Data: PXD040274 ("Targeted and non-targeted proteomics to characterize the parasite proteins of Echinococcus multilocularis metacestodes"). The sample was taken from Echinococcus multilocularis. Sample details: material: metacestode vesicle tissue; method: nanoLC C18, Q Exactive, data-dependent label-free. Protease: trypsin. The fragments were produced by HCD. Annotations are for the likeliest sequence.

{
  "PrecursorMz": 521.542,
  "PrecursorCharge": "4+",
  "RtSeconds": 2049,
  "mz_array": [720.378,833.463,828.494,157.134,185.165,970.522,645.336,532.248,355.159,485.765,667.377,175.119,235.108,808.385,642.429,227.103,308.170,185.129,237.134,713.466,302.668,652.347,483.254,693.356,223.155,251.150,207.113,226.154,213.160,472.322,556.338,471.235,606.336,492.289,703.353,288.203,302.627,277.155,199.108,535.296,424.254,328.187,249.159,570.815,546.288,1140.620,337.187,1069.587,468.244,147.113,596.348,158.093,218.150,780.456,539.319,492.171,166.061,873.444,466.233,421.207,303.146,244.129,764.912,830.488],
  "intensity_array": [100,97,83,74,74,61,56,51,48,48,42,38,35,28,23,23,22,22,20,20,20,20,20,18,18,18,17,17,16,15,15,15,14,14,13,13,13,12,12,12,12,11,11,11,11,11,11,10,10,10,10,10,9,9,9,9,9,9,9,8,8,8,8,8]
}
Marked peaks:
- y1 +R, 175.119
- y2 +L, 288.203
- y4 +GF, 492.289
- y5 +N, 606.336
- y6 +N, 720.378
- y7 +I, 833.463
- y8 +H, 970.522
- y8++, 485.765
- y9 +V, 1069.587
- y9++, 535.296
- y10 +A, 1140.620
- y10++, 570.815
- y11++ +Y, 652.347
- b2 +AL, 185.129
- b5 +KPE, 539.319
- b6 +Q, 667.377
- b7 +I, 780.456
- y1-NH3, 158.093
- y6-NH3, 703.353
- a2, 157.134
- int PE-CO, 199.108
- int YA-CO, 207.113
- int HI-CO, 223.155
- int KP, 226.154
- int PE, 227.103
- int YA, 235.108
- int VH, 237.134
- int IY-CO, 249.159
- int HI, 251.150
- int IY, 277.155
- int AVH, 308.170
- int PEQ, 355.159
- int PEQI, 468.244
- int YAVH, 471.235
- int KPEQ, 483.254
Leading candidate: ALKPEQIYAVHINNGFLR (confidence 99%)
Modified residues: none
Chemical formula: C96H151N27O25
Bond coverage: 13 of 17
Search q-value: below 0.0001
Taxon: Echinococcus multilocularis
Another precursor seems to contribute: LVDAGIIALR (2+, m/z 520.83): b2 213.160, b3 328.187, y4 472.322, y6 642.429, y7 713.466, y8 828.494